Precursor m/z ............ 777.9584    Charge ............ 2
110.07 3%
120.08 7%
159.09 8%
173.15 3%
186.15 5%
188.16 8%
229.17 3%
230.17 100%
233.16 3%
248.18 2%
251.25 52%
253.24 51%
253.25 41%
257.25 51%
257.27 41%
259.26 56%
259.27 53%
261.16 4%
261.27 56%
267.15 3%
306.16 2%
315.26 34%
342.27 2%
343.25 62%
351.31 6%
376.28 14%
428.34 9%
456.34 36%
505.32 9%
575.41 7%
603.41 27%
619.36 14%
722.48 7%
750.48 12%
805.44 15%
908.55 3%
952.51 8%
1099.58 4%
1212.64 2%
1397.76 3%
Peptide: [TMT6plex]-LIFFWNEK[TMT6plex]
Posterior probability: 0.99
Other candidates: none in contention
Mods: a TMT 6/10/11-plex tag on the N-terminus and a TMT 6/10/11-plex tag on K8
Molecular formula: C72[13C]8H117N13[15N]2O16
Theoretical neutral mass: 1553.9012 Da
Bond coverage: 7 of 7
Neutral mass: 1553.902 Da
Annotation: y1 (376.28); y2 (505.32); y3 (619.36); y4 (805.44); y5 (952.51); y6 (1099.58); b1 (343.25); b2 (456.34); b3 (603.41); b4 (750.48); a1 (315.26); a2 (428.34); a3 (575.41); a4 (722.48); immonium F (120.08); immonium W (159.09); cleaved tag (230.17)

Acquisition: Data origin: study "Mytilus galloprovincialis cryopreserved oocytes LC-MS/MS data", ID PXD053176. The origin of the sample is Mytilus galloprovincialis. Sample conditions: material: oocytes; multiplexed conditions: seawater control, DMSO 1.5 M, ethylene glycol 1.5 M, each cryoprotectant with flash freezing or monitored slow freezing; fraction: 8. The proteins were cleaved with trypsin. The mass spectrometer was LTQ Orbitrap Elite.